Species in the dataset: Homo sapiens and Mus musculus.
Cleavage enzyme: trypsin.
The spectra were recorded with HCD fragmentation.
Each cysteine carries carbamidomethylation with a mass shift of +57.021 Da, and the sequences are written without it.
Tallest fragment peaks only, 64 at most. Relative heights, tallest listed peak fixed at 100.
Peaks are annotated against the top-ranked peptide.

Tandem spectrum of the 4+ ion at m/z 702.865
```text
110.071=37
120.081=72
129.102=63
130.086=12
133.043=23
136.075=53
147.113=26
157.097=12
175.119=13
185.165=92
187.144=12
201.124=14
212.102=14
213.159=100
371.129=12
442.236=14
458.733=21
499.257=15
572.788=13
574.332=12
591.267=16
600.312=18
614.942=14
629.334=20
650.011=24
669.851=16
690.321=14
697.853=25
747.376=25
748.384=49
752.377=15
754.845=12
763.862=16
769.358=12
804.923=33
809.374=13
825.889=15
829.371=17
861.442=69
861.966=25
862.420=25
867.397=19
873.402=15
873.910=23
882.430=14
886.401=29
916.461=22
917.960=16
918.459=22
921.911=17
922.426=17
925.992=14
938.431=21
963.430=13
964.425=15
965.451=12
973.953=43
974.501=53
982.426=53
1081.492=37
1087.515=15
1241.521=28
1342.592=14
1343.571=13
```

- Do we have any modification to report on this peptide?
  No, there is none to report.

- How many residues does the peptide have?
  It contains 25 residues.

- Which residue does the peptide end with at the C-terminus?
  Arginine, symbol R.

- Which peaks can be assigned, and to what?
  175.119 → y1
916.461 → y8
458.733 → y8++
572.788 → y10++
629.334 → y11++
697.853 → y12++
748.384 → y13++
804.923 → y14++
925.992 → y16++
974.501 → y17++
650.011 → y17+++
499.257 → b5
600.312 → b6
747.376 → b7
1087.515 → b10
110.071 → immonium H
120.081 → immonium F

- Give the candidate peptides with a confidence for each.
  * ERAAATFNPELITHILDGSPENTRR 0.99

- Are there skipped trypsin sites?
  No cut occurred after R2 and R24, so the count is 2.

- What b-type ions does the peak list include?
  b5, b6, b7 and b10.

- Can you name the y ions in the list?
  y1, y8, y10, y11, y12, y13, y14, y16 and y17.

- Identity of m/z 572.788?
  What appears at m/z 572.788 is y10++, namely the last 10 residues (LDGSPENTRR), charge 2+.